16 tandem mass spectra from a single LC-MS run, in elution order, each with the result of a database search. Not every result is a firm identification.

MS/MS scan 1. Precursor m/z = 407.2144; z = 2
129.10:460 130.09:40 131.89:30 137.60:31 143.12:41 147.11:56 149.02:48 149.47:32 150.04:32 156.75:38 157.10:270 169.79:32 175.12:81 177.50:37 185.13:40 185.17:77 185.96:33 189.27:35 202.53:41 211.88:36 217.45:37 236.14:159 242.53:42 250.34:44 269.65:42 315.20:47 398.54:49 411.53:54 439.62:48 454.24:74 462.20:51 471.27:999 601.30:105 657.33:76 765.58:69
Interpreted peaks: 175.12 is y1 +R | 471.27 is y4 +PAQ | 236.14 is y4(2+) | 657.33 is y6 +AD | 157.10 is b2 +GV | 454.24 is y4-17 | 129.10 is a2
Top candidate: GVADPAQR, 0.80

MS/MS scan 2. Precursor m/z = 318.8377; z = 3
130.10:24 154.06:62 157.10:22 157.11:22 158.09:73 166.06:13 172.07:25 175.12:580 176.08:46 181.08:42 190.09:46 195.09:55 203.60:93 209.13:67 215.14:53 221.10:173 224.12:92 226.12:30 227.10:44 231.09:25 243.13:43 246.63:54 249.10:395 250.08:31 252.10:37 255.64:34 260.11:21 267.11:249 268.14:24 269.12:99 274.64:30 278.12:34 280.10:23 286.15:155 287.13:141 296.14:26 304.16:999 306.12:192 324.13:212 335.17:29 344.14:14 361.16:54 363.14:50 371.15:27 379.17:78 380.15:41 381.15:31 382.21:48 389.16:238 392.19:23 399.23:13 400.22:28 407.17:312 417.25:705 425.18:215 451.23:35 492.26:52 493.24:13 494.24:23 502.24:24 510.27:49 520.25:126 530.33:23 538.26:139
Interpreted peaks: 175.12 is y1 +R | 304.16 is y2 +E | 417.25 is y3 +L | 209.13 is y3(2+) | 530.33 is y4 +L | 267.11 is b2 +EH | 324.13 is b3 +G | 425.18 is b4 +T | 538.26 is b5 +L | 157.11 is y1-18 | 158.09 is y1-17 | 286.15 is y2-18 | 287.13 is y2-17 | 399.23 is y3-18 | 400.22 is y3-17 | 249.10 is b2-18 | 306.12 is b3-18 | 407.17 is b4-18 | 520.25 is b5-18 | 296.14 is a3 | 510.27 is a5 | 195.09 is int HG | 215.14 is int TL | 243.13 is int LE
Top candidate: EHGTLLER, 0.99
Mods: none; Protein: Chaperone protein HtpG (htpG, A0A2K8U5H4); Protein positions: 525-532; Order taken from the database: E1-H2

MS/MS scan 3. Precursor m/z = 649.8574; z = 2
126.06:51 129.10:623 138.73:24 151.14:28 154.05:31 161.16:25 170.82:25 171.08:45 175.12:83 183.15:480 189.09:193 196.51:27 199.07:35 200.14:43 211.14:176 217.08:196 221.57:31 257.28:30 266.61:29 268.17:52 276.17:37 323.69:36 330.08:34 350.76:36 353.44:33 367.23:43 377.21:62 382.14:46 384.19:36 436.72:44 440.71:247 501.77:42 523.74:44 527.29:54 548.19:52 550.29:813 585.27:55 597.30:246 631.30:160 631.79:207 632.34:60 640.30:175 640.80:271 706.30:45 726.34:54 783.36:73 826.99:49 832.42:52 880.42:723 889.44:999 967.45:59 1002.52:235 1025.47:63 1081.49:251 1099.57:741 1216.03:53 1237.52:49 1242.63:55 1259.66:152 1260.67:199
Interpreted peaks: 175.12 is y1 +R | 632.34 is y5 | 832.42 is y7 +AE | 889.44 is y8 +G | 1002.52 is y9 +I | 501.77 is y9(2+) | 1099.57 is y10 +P | 550.29 is y10(2+) | 200.14 is b2 +AK | 268.17 is int PIG
Top candidate: AKPIGAEEQSIR, 0.99
Mods: none; Protein: Molecular chaperone Skp (THSYN_25455, A0A2K8UED1); Protein positions: 55-66; Order taken from the database: A1-K2, A6-E7, E8-I11

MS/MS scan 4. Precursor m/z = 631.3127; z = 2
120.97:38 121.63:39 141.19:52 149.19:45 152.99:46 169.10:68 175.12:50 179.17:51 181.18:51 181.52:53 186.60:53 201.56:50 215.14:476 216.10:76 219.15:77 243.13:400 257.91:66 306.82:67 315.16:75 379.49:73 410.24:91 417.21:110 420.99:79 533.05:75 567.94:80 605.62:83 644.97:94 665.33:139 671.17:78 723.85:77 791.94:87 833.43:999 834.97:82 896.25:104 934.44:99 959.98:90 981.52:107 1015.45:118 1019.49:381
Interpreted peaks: 175.12 is y1 +R | 665.33 is y5 | 833.43 is y7 +PA | 417.21 is y7(2+) | 1019.49 is y9 +AD | 243.13 is b2 +LE | 215.14 is a2 | 169.10 is int PA
Top candidate: LEADPAYQAQR, 0.90
Mods: none; Protein: Uncharacterized protein (THSYN_22180, A0A2K8UCR7); Protein positions: 131-141; Order taken from the database: L1-E2, A3-D4, P5-A6, Y7-Q10

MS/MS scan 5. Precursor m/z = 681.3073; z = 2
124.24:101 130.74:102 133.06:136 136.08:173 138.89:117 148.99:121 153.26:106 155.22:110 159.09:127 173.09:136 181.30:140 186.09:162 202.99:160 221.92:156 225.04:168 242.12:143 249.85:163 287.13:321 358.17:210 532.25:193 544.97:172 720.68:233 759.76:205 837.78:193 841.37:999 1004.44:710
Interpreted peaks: 841.37 is y7 | 1004.44 is y8 +Y | 173.09 is b2 +AT | 287.13 is b3 +N | 358.17 is b4 +A | 186.09 is int NA | 136.08 is Imm-Y
Top candidate: ATNAYGEDYMVK, 0.90
Mods: none; Protein: Adenylyl-sulfate reductase subunit alpha (THSYN_16400, A0A2K8UBE1); Protein positions: 300-311; Order taken from the database: A1-T2, G6-K12

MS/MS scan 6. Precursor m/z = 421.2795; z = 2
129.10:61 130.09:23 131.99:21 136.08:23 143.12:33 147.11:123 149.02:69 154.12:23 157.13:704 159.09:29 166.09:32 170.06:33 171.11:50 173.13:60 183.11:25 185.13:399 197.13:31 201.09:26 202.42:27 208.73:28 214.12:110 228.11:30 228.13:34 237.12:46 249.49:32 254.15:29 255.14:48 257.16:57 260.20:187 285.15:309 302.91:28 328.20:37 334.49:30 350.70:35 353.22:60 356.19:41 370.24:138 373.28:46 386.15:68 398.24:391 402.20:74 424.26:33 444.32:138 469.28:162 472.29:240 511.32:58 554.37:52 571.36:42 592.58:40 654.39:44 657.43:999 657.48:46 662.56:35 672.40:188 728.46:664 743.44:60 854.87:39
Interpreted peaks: 147.11 is y1 +K | 260.20 is y2 +I | 373.28 is y3 +L | 444.32 is y4 +A | 657.43 is y7 +GGV | 728.46 is y8 +A | 185.13 is b2 +LA | 398.24 is b5 +GGV | 469.28 is b6 +A | 129.10 is y1-18 | 130.09 is y1-17 | 157.13 is a2 | 370.24 is a5 | 143.12 is int VA-28 | 171.11 is int VA | 214.12 is int GGV | 228.13 is int GVA | 285.15 is int AGGV
Top candidate: LAGGVALIK, 0.99
Mods: none; Protein: Chaperonin GroEL (groEL, A0A2K8UEQ2); Protein positions: 372-380; Order taken from the database: G3-V5

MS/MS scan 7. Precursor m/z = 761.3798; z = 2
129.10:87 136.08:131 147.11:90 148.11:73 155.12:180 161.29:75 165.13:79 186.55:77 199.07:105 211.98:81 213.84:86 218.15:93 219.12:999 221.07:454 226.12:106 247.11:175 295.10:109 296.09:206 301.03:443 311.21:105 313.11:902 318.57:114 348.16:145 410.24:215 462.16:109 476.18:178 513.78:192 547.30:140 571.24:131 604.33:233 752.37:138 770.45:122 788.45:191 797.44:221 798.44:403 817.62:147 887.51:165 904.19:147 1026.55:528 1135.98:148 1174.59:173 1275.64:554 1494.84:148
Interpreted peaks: 147.11 is y1 +K | 218.15 is y2 +A | 547.30 is y5 +SEI | 604.33 is y6 +G | 788.45 is y8 +AI | 887.51 is y9 +V | 1174.59 is y12 +GDD | 1275.64 is y13 +T | 247.11 is b2 +M(ox)V | 348.16 is b3 +T | 129.10 is y1-18 | 571.24 is b6-64 | 219.12 is a2 | 752.37 is prec-18(2+)
Top candidate: M(ox)VTGDDVAIGSEIAK, 0.99
Mods: oxidation on M1; Protein: Plasma-membrane proton-efflux P-type ATPase (THSYN_31270, A0A2K8UIL2); Protein positions: 521-535; Order taken from the database: M1-V2, G4-D6, A8-I9, S11-I13

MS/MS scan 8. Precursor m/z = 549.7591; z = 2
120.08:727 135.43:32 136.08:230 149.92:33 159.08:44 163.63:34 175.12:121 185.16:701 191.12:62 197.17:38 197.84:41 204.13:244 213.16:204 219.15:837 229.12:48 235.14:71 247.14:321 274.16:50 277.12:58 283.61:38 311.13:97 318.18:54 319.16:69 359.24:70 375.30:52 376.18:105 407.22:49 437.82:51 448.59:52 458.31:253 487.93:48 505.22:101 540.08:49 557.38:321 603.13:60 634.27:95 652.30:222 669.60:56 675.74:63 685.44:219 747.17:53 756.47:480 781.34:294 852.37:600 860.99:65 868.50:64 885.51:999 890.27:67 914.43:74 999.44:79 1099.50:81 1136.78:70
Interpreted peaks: 204.13 is y2 +GK | 319.16 is y3 +D | 376.18 is y4 +G | 505.22 is y5 +E | 634.27 is y6 +E | 781.34 is y7 +F | 852.37 is y8 +A | 999.44 is y9 +F | 247.14 is b2 +VF | 318.18 is b3 +A | 219.15 is a2 | 120.08 is Imm-F
Top candidate: VFAFEEGDGK, 0.99
Mods: none; Protein: Pyruvate, phosphate dikinase (THSYN_04510, A0A2K8U4G1); Protein positions: 9-18; Order taken from the database: G9-K10
Likely also present: LVEAQVVLAR (2+, m/z 549.34): 175.12 is y1 | 213.16 is b2 | 359.24 is y3 | 458.31 is y4 | 557.38 is y5 | 685.44 is y6 | 756.47 is y7 | 885.51 is y8

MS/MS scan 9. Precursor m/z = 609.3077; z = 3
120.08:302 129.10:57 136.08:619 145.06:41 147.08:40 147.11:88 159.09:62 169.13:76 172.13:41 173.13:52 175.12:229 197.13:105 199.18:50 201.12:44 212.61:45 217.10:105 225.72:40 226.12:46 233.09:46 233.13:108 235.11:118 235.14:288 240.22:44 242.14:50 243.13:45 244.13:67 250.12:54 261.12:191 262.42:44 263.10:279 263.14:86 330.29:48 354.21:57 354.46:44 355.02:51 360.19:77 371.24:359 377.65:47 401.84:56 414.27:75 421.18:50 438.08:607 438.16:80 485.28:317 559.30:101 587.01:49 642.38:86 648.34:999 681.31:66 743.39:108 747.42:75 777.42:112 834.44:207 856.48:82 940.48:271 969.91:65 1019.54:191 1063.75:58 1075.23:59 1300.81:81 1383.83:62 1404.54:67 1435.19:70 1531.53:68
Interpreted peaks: 175.12 is y1 +R | 371.24 is y3 +PV | 485.28 is y4 +N | 648.34 is y5 +Y | 747.42 is y6 +V | 834.44 is y7 +S | 263.14 is b2 +VY | 354.21 is y3-17 | 235.14 is a2 | 226.12 is int SGV-18 | 244.13 is int SGV | 136.08 is Imm-Y
Top candidate: VYSGVLNSGDSVYNPVR, 0.90
Mods: none; Protein: Elongation factor G (fusA, A0A2K8UDK0); Protein positions: 338-354; Order taken from the database: V1-Y2, S3-D10, P15-V16

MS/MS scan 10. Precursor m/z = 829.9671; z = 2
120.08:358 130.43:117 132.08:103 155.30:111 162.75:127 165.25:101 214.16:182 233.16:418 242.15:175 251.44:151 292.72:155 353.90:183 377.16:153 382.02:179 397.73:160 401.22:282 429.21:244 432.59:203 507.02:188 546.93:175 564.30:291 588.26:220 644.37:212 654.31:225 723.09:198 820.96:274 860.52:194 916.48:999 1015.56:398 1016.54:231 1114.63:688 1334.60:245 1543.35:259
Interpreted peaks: 916.48 is y10 | 1114.63 is y12 +VV | 242.15 is b2 +QL | 644.37 is b6 | 1015.56 is b10 | 429.21 is b4-17 | 214.16 is a2 | 820.96 is prec-18(2+) | 120.08 is Imm-F
Top candidate: QLGFVVVGTNGAGAQIK, 0.90
Mods: none; Protein: Uncharacterized protein (THSYN_28855, A0A2K8UG91); Protein positions: 114-130; Order taken from the database: Q1-L2, G3-V5, G8-N10, G11-K17

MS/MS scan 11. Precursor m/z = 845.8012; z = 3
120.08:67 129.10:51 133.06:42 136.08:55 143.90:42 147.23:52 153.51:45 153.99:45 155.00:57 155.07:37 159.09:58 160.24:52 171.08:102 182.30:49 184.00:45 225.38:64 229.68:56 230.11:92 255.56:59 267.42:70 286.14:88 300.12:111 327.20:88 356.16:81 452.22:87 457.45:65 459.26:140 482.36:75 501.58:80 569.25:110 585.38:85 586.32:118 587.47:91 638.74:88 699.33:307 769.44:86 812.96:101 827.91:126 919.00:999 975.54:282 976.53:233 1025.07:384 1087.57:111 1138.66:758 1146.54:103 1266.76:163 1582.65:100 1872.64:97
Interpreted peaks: 1138.66 is y11 | 1266.76 is y12 +K | 769.44 is y15(2+) +AAE | 812.96 is y16(2+) +S | 919.00 is y18(2+) +PD | 975.54 is y19(2+) +I | 1025.07 is y20(2+) +V | 586.32 is b7 | 171.08 is b2-18 | 356.16 is b5-18 | 230.11 is int SAA | 286.14 is int GEV | 300.12 is int PDS | 327.20 is int GGIV
Top candidate: TSAGGIVIPDSAAEKPIQGEVLAVGR, 0.90
Mods: none; Protein: Co-chaperonin GroES (groES, A0A2K8U4N1); Protein positions: 20-45; Order taken from the database: T1-I6, P9-D10, A12-E14, P16-R26

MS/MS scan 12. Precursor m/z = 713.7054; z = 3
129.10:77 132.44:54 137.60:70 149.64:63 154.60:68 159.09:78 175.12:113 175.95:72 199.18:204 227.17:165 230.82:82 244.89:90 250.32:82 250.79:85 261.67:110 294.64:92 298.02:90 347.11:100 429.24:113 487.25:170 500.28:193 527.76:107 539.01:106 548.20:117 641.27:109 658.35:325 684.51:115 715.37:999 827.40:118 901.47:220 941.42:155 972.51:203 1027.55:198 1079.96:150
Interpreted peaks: 175.12 is y1 +R | 500.28 is y4 +PVE | 658.35 is y6 +GT | 715.37 is y7 +G | 901.47 is y9 +SV | 972.51 is y10 +A | 941.42 is b9 | 527.76 is b10(2+) +I | 199.18 is int II-28 | 227.17 is int II
Top candidate: EVKPDDAADIIASVGGTPVER, 0.90
Mods: none; Protein: NADH-quinone oxidoreductase subunit F (THSYN_09500, A0A2K8U6I0); Protein positions: 90-110; Order taken from the database: E1-D9, S13-V14, G16-T17, P18-E20

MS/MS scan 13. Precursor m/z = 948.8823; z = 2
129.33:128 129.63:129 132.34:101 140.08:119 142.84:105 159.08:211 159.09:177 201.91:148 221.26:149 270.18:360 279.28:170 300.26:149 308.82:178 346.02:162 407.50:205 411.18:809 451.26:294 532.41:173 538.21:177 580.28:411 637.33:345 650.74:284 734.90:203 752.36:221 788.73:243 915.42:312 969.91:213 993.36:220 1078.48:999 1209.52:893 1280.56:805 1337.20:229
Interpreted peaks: 451.26 is y3 +YIR | 637.33 is y5 +AD | 752.36 is y6 +D | 915.42 is y7 +Y | 1078.48 is y8 +Y | 1209.52 is y9 +M | 1280.56 is y10 +A | 159.08 is a2
Top candidate: DAGDEEAMYYDADYIR, 0.90
Mods: none; Protein: Lysine--tRNA ligase (lysS, A0A2K8U624); Protein positions: 442-457; Order taken from the database: D1-E6, A12-D13, Y14-R16

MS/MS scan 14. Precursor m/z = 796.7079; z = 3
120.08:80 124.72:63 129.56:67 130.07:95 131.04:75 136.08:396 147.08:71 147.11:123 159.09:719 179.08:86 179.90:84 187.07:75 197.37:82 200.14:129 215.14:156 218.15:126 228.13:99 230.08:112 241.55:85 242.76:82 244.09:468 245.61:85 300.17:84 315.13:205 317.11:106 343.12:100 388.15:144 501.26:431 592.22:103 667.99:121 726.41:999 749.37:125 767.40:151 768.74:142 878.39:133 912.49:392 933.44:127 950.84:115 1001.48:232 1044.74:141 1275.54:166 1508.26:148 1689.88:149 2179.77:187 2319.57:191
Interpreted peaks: 147.11 is y1 +K | 218.15 is y2 +A | 501.26 is y5 +PGE | 726.41 is y7 +PK | 912.49 is y8 +W | 388.15 is b4 | 200.14 is y2-18 | 230.08 is int DN | 317.11 is int SDN | 136.08 is Imm-Y | 159.09 is Imm-W
Top candidate: ASDNPNGGWVEYWWPKPGEAK, 0.90
Mods: none; Protein: Calcium:proton antiporter (THSYN_06805, A0A2K8U523); Protein positions: 121-141; Order taken from the database: A1-N4, P5-W13, P15-K16, P17-E19

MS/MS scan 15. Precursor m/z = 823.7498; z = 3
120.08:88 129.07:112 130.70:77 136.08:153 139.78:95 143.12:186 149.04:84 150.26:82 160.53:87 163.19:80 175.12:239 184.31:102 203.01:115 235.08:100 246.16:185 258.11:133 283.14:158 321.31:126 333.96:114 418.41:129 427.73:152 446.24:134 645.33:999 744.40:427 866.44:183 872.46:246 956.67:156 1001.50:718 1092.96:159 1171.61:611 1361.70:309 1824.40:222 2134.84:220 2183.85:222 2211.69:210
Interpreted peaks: 175.12 is y1 +R | 246.16 is y2 +A | 446.24 is y4 +EA | 645.33 is y6 +AQ | 744.40 is y7 +V | 872.46 is y8 +Q | 1001.50 is y9 +E | 1171.61 is y11 +GL | 427.73 is y8-18(2+) | 283.14 is a2 | 258.11 is int EQ | 120.08 is Imm-F | 136.08 is Imm-Y
Top candidate: YFTGTQTTVEGIGLEQVAQEAAR, 0.90
Mods: none; Protein: Glutamate synthase [NADPH] large chain (THSYN_03205, A0A2K8U3T4); Protein positions: 761-783; Order taken from the database: Y1-I12, G13-L14, A18-Q19, E20-A21

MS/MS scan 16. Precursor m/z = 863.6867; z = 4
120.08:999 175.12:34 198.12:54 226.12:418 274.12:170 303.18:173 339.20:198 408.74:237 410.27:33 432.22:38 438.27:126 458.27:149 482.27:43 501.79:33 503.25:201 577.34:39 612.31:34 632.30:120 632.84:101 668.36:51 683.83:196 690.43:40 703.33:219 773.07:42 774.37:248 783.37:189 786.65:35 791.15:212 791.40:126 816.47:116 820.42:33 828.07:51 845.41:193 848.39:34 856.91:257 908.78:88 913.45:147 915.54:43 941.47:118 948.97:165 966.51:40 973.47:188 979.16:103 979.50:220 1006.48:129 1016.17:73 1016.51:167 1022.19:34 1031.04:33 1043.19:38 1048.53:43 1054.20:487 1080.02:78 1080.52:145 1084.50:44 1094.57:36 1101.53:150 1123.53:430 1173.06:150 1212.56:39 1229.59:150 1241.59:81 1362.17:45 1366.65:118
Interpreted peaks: 175.12 is y1 +R | 303.18 is y3 +GA | 432.22 is y4 +E | 503.25 is y5 +A | 632.30 is y6 +E | 703.33 is y7 +A | 774.37 is y8 +A | 845.41 is y9 +A | 973.47 is y10 +Q | 1101.53 is y11 +Q | 1229.59 is y12 +Q | 1366.65 is y13 +H | 683.83 is y13(2+) | 783.37 is y15(2+) +AQ | 856.91 is y16(2+) +F | 913.45 is y17(2+) +L | 948.97 is y18(2+) +A | 1006.48 is y19(2+) +D | 1080.02 is y20(2+) +F | 1123.53 is y21(2+) +S | 1173.06 is y22(2+) +V | 1241.59 is y23(2+) +H | 828.07 is y23(3+) | 1362.17 is y25(2+) +LQ | 941.47 is y26(3+) +V | 979.16 is y27(3+) +L | 1054.20 is y29(3+) +PQ | 979.50 is b18(2+) | 1084.50 is y11-17 | 1212.56 is y12-17 | 848.39 is y16-17(2+) | 274.12 is b3-18 | 612.31 is b6-18 | 198.12 is int PQ-28 | 226.12 is int PQ | 339.20 is int PQL | 438.27 is int PQLV | 120.08 is Imm-F | 1080.52 is y20(2+)+i
Top candidate: GSFPQLVLQHVSFDALFAQHQQQAAAEAEGAR, 0.99
Mods: none; Protein: Protein-export protein SecB (secB, A0A2K8U282); Protein positions: 123-154; Order taken from the database: G1-F3, P4-Q5, L8-Q9, G30-A31

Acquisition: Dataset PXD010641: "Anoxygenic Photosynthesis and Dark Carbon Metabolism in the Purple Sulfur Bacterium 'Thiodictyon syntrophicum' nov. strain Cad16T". Biological source: Candidatus Thiodictyon syntrophicum str. Cad16. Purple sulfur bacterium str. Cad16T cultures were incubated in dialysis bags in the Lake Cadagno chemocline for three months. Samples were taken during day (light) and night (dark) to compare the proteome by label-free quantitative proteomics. Cell pellets lysed in sodium deoxycholate, sonicated, digested with iST kit; nanoLC C18 column, Q Exactive DDA, label-free quantification with MaxQuant. The sample: strain: Cad16T; genome: GCA_002813775.1; material: cells from in situ dialysis bag culture; medium: autotrophic Pfennig's medium II; setting: Lake Cadagno chemocline, in situ. Digest: trypsin. Instrument: Q Exactive (fragmentation by HCD).